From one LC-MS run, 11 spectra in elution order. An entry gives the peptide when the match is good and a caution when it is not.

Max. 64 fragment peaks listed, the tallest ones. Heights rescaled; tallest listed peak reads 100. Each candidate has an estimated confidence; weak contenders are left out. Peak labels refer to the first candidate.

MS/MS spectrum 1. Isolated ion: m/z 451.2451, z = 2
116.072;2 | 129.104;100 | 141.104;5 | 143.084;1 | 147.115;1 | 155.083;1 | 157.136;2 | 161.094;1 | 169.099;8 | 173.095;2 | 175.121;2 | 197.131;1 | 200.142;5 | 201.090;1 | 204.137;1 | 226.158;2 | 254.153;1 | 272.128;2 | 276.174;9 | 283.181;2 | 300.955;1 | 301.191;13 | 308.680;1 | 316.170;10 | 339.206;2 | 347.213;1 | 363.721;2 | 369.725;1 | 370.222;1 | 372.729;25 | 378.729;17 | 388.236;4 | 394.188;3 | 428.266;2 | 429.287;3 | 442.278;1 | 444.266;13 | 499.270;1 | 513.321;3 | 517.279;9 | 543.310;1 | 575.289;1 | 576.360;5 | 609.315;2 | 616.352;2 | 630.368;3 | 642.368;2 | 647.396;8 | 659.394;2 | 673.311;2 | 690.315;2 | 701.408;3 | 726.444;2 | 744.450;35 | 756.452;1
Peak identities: a2 173.095, y1 175.121, b2 201.090, b3 272.128, y4-H2O 370.222, y4 388.236, y5-H2O 499.270, y5 517.279, y6 630.368, y7 701.408
Suggested sequence: EAAIEAAAR
Confidence in the match: good
PTMs: none; Molecular formula: C37H64N12O14; Calculated mass: 900.4665 Da; Share of listed intensity explained: 8%; Bond coverage: 5 of 8; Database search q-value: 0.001; Peptide ends: one end was not made by the enzyme; Order not shown by the fragments: E1-A2

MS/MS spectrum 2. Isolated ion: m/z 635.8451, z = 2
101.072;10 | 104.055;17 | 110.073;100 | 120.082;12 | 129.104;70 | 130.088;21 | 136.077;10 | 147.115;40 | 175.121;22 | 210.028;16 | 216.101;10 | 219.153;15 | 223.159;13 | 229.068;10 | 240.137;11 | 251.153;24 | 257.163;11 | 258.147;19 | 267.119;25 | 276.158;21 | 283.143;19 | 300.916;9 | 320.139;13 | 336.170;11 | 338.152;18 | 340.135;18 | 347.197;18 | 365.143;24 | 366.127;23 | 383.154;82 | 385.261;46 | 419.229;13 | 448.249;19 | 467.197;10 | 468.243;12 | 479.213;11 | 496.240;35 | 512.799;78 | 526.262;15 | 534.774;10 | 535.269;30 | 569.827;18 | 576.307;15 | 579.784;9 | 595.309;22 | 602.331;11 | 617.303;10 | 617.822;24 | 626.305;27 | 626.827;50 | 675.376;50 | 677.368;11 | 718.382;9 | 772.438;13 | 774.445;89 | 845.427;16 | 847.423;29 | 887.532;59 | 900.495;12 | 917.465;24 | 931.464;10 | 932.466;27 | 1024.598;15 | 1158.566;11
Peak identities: imm(Q) 101.072, imm(M) 104.055, imm(H) 110.073, y1-H2O 129.104, y1-NH3 130.088, y1 147.115, int HL-CO 223.159, b2-NH3 229.068, int HL 251.153, y2-H2O 258.147, y2 276.158, y3 347.197, b3-H2O 365.143, b3-NH3 366.127, b3 383.154, y4 448.249, a4 468.243, b4-NH3 479.213, b4 496.240, y9++ 512.799, y10++ 569.827, y5 576.307, b5 595.309, parent-NH3++ 626.827, y6 675.376, y7 774.445, y8 887.532, y9 1024.598
Suggested sequence: MNHLVVQTAEK selected as M+1
Confidence in the match: firm
PTMs: none; Molecular formula: C54H92N16O17S; Calculated mass: 1268.6547 Da; Share of listed intensity explained: 62%; Bond coverage: 10 of 10; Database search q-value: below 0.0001; Order not shown by the fragments: none

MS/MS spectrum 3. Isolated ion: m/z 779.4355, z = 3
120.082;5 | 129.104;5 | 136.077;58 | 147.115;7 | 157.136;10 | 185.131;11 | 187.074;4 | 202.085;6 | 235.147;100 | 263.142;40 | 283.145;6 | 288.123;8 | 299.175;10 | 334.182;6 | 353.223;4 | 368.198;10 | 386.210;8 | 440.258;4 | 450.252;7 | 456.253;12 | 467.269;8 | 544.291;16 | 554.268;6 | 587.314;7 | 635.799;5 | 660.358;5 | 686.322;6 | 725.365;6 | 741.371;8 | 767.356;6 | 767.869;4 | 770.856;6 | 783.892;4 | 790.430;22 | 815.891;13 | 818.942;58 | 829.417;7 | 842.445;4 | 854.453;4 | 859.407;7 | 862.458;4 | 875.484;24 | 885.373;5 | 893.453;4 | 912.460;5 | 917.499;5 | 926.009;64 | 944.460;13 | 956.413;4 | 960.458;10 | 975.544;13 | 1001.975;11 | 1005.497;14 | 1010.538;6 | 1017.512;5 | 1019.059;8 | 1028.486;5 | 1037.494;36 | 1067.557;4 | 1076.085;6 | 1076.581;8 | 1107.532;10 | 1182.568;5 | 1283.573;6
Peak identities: y1-H2O 129.104, imm(Y) 136.077, y1 147.115, a2 157.136, b2 185.131, int NS 202.085, b3 299.175, b4-H2O 368.198, b4 386.210, b5-H2O 467.269, y14++ 790.430, y15++ 818.942, y8 842.445, y16++ 875.484, y17-NH3++ 917.499, y17++ 926.009, y18++ 975.544, y19-NH3++ 1010.538, y19++ 1019.059, y20++ 1076.085, y20++ isotope 1076.581
Suggested sequence: LANSVTIGPYAHLRPQANLGDK selected as M+1
Confidence in the match: good
PTMs: none; Molecular formula: C103H167N31O31; Calculated mass: 2334.2444 Da; Share of listed intensity explained: 44%; Bond coverage: 9 of 21; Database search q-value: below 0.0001; Order not shown by the fragments: L1-A2, P9-R14, P15-D21

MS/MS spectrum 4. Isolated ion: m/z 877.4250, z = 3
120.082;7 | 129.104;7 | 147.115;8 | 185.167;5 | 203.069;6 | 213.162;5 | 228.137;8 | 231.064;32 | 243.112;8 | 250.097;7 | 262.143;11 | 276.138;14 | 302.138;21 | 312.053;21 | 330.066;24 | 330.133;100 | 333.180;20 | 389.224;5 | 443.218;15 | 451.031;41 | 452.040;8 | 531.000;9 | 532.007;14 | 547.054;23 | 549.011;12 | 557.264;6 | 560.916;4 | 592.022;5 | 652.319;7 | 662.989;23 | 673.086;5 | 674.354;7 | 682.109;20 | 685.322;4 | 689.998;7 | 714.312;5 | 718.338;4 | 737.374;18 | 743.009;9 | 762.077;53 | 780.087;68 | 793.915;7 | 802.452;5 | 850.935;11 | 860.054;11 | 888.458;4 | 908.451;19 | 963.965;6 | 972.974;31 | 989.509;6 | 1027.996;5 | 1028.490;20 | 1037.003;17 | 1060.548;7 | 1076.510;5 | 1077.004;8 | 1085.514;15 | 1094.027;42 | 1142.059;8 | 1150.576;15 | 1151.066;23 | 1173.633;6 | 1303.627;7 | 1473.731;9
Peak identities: y1-H2O 129.104, y1 147.115, int VL-CO 185.167, a2 203.069, int VL 213.162, int LN 228.137, b2 231.064, int NQ 243.112, y2 262.143, a3 302.138, b3 330.133, y3 333.180, b4 443.218, b5 557.264, y11++ 652.319, y6 674.354, b6 685.322, y13++ 737.374, y14++ 793.915, y7 802.452, y15++ 850.935, y16++ 908.451, y17-H2O++ 963.965, y17++ 972.974, y18-H2O++ 1027.996, y18-NH3++ 1028.490, y18++ 1037.003, y9 1060.548, y19-NH3++ 1085.514, y19++ 1094.027, y20-NH3++ 1142.059, y20++ 1150.576, y11 1303.627, y13 1473.731
Suggested sequence: DDVLNQEDNLGLNEEEKNNIADK selected as M+1
Confidence in the match: firm
PTMs: none; Molecular formula: C107H173N31O46; Calculated mass: 2628.2151 Da; Share of listed intensity explained: 53%; Bond coverage: 16 of 22; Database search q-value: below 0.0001; Order not shown by the fragments: G11-L12, N13-E14, N18-I20

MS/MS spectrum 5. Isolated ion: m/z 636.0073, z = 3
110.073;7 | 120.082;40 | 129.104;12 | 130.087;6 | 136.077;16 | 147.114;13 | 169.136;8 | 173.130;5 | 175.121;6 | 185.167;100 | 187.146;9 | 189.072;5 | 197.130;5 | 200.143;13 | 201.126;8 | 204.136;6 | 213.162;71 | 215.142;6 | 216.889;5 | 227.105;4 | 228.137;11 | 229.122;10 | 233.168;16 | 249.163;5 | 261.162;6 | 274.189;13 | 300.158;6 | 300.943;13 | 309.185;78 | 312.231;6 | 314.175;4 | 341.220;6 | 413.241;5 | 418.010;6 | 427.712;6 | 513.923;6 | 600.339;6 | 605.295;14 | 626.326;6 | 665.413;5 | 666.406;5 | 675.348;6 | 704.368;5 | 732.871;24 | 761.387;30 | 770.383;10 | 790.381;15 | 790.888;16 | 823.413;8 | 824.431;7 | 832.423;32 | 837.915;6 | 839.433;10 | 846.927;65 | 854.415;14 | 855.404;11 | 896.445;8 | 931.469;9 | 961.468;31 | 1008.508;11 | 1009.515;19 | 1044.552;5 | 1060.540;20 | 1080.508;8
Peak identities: y1-H2O 129.104, y1-NH3 130.087, imm(Y) 136.077, y1 147.114, a2 185.167, b2 213.162, b7++ 413.241, y7++ 427.712, y5 626.326, y11++ 675.348, b12++ 704.368, y12++ 732.871, y13++ 790.381, y13++ isotope 790.888, y14-H2O++ 837.915, y14++ 846.927, y7 854.415, y15++ 896.445, y9 1080.508
Suggested sequence: LVIDDRIPEPMQSTYK selected as M+1
Confidence in the match: firm
PTMs: none; Molecular formula: C84H137N21O27S; Calculated mass: 1903.9713 Da; Share of listed intensity explained: 42%; Bond coverage: 10 of 15; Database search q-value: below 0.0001; Order not shown by the fragments: R6-I7, P8-E9, P10-M11, S13-Y15

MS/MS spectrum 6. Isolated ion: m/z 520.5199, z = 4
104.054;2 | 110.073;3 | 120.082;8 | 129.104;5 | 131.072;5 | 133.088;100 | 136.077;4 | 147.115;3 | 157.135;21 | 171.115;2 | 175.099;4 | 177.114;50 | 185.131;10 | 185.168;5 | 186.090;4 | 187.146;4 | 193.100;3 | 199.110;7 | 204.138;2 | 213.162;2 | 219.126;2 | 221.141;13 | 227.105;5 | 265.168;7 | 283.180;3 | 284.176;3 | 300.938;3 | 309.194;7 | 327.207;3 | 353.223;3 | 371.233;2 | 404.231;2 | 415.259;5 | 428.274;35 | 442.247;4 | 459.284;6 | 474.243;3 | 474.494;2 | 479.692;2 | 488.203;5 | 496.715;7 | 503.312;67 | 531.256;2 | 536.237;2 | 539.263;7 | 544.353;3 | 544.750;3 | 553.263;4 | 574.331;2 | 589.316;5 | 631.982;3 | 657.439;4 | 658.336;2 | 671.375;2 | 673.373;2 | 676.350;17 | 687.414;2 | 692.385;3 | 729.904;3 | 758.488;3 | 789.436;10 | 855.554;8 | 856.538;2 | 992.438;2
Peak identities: imm(M) 104.054, imm(H) 110.073, imm(F) 120.082, y1-H2O 129.104, imm(Y) 136.077, y1 147.115, a2 157.135, b2 185.131, y2 284.176, y4 442.247, y16++++ 474.243, y16++++ isotope 474.494, y5 589.316, y16+++ 631.982, y6-H2O 658.336, y6 676.350, y7 789.436
Suggested sequence: IAPEYDKMNNIISFGTHK selected as M+1
Confidence in the match: tentative
Other possibilities: IAPEYDKMN(+0.98)NIISFGTHK, speculative; IAPEYDKMNN(+0.98)IISFGTHK, speculative
The extra dalton could be deamidation or an isotope peak.

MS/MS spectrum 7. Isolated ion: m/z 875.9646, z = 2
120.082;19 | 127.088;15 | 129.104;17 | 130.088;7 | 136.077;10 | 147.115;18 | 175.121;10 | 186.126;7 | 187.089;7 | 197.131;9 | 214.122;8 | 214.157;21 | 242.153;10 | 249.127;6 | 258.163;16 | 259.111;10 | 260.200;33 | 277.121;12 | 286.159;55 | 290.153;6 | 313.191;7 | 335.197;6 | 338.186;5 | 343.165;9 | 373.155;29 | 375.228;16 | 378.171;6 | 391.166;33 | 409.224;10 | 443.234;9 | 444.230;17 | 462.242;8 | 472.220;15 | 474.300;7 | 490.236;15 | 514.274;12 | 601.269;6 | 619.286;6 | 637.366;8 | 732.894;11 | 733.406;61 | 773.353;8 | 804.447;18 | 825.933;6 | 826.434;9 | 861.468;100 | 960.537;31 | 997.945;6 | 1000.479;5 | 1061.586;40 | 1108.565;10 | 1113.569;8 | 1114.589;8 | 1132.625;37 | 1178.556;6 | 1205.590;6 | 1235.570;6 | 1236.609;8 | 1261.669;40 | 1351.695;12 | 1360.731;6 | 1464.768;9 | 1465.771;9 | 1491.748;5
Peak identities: y1-H2O 129.104, y1-NH3 130.088, imm(Y) 136.077, y1 147.115, a2 258.163, y2 260.200, b2 286.159, y3 375.228, int YVD 378.171, y4 474.300, b4 514.274, y5 637.366, y12++ 732.894, y13++ 825.933, y13++ isotope 826.434, b8 1000.479, y9 1108.565, b9 1113.569, y11 1351.695, y12 1464.768, y12 isotope 1465.771
Suggested sequence: VWIDKDENIYVDIK selected as M+1
Confidence in the match: firm
PTMs: none; Molecular formula: C81H124N18O25; Calculated mass: 1748.8985 Da; Share of listed intensity explained: 29%; Bond coverage: 11 of 13; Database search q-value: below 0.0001; Order not shown by the fragments: D6-N8

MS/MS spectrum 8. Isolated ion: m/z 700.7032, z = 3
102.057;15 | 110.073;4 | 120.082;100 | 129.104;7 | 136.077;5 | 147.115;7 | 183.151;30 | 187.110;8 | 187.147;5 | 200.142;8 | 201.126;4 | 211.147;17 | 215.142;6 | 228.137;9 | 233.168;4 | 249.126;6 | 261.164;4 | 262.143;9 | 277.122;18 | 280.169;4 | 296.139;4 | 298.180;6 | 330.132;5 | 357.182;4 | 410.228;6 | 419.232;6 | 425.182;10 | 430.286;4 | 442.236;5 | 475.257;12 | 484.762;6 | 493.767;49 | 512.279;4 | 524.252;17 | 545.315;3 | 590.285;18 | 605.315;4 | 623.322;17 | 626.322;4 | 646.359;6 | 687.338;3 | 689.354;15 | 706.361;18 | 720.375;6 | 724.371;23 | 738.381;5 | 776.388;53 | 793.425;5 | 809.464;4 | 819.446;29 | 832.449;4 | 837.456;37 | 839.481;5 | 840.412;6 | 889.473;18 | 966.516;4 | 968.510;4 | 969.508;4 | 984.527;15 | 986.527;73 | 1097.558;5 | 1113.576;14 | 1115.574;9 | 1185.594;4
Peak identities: imm(E) 102.057, imm(H) 110.073, imm(F) 120.082, y1-H2O 129.104, y1 147.115, int PL-CO 183.151, int SV 187.110, int TL-CO 187.147, int VT 201.126, int PL 211.147, int TL 215.142, int LF-CO 233.168, int FE-CO 249.126, int LF 261.164, y2 262.143, int FE 277.122, int PLS-H2O 280.169, b3 296.139, int PLS 298.180, b8-H2O++ 410.228, b8++ 419.232, b4 425.182, y4 475.257, y9-H2O++ 484.762, y9++ 493.767, int PLSVD 512.279, b5 524.252, y5 590.285, b6-H2O 605.315, b6 623.322, int PLSVDN 626.322, y6 689.354, b7-H2O 706.361, b7 724.371, y7 776.388, a8 809.464, b8-H2O 819.446, b8 837.456, y8 889.473, b9-H2O 966.516, y9-H2O 968.510, y9-NH3 969.508, b9 984.527, y9 986.527, y10-H2O 1097.558, b10 1113.576, y10 1115.574
Suggested sequence: TGHEVVTLFEPLSVDNVDK selected as M+1
Confidence in the match: firm
PTMs: none; Molecular formula: C93H147N23O32; Calculated mass: 2098.0582 Da; Share of listed intensity explained: 89%; Bond coverage: 15 of 18; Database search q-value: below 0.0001; Order not shown by the fragments: T1-H3, N16-V17

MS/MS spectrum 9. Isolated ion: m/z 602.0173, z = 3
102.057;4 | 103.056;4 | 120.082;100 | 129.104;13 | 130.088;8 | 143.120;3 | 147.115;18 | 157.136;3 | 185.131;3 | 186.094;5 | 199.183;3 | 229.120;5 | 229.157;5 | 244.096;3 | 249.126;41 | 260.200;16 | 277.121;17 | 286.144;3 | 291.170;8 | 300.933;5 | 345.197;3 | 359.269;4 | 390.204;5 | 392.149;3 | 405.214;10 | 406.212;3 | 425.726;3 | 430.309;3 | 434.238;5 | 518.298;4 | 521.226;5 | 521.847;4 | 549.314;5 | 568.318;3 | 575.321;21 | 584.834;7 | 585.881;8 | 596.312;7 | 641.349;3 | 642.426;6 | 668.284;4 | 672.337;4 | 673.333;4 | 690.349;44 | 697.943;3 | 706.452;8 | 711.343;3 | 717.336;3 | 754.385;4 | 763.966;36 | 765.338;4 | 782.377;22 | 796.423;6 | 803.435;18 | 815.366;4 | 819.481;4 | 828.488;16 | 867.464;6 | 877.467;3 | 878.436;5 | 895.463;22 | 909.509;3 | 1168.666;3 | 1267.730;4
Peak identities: imm(E) 102.057, imm(F) 120.082, y1-H2O 129.104, y1-NH3 130.088, y1 147.115, int IA-CO 157.136, int IA 185.131, int DQ 244.096, a2 249.126, y2 260.200, b2 277.121, y3 359.269, b3 392.149, y4 430.309, y9++ 521.847, y10++ 585.881, y11++ 642.426, y12-NH3++ 697.943, y12++ 706.452, y13++ 763.966, y14-H2O++ 819.481, y14++ 828.488
Suggested sequence: FEDQLQRPVFIAVLK selected as M+1
Confidence in the match: firm
PTMs: none; Molecular formula: C85H135N21O22; Calculated mass: 1802.0091 Da; Share of listed intensity explained: 53%; Bond coverage: 10 of 14; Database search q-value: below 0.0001; Order not shown by the fragments: R7-I11

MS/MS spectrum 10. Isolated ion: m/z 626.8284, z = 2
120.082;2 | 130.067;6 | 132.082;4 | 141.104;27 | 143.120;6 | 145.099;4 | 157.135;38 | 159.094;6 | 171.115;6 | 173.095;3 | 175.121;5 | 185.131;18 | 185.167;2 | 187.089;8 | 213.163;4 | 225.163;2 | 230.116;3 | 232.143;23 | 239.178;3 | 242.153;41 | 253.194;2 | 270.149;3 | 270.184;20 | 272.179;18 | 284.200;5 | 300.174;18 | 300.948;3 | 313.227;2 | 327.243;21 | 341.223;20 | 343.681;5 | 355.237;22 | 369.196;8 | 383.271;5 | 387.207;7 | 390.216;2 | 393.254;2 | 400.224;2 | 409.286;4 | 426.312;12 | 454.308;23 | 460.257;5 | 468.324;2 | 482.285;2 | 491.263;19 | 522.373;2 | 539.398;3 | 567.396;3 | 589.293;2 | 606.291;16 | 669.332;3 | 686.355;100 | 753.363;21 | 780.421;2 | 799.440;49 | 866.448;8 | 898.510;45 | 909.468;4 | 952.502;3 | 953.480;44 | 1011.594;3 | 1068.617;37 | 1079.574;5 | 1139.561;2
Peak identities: imm(F) 120.082, imm(W) 159.094, y1 175.121, a2 272.179, b2 300.174, b3-H2O 369.196, b3 387.207, y3 390.216, b4-H2O 482.285, y4 491.263, y5 606.291, y6 753.363, y7 866.448, y8 953.480, y9 1139.561
Suggested sequence: LWSLFN(+0.98)TTNR
Confidence in the match: firm
PTMs: deamidation on N6; Molecular formula: C57H85N15O17; Calculated mass: 1251.6248 Da; Share of listed intensity explained: 23%; Bond coverage: 8 of 9; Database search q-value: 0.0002; Order not shown by the fragments: T8-N9

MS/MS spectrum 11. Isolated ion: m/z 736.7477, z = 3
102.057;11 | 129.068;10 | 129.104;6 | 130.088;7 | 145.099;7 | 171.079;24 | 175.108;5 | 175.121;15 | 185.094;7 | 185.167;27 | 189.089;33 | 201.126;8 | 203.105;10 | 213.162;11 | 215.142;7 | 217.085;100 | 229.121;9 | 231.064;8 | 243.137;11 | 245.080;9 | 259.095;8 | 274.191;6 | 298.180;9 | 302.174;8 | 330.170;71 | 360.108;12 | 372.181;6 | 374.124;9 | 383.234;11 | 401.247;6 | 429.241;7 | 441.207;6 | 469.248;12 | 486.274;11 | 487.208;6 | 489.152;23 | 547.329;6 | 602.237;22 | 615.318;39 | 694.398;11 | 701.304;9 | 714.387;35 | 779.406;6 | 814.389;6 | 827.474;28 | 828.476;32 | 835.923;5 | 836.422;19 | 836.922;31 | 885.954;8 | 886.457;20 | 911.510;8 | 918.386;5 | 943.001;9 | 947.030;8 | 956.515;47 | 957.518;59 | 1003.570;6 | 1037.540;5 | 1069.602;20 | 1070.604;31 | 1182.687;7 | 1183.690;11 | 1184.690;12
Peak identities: nothing assigned
Suggested sequence: no reliable match

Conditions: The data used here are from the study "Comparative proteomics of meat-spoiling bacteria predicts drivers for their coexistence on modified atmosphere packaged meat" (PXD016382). Sample conditions: material: bacterial cells; medium: meat simulation medium; time: exponential growth phase. The protein sample was treated with trypsin for digestion. Data were collected with HCD fragmentation on Q Exactive HF-X.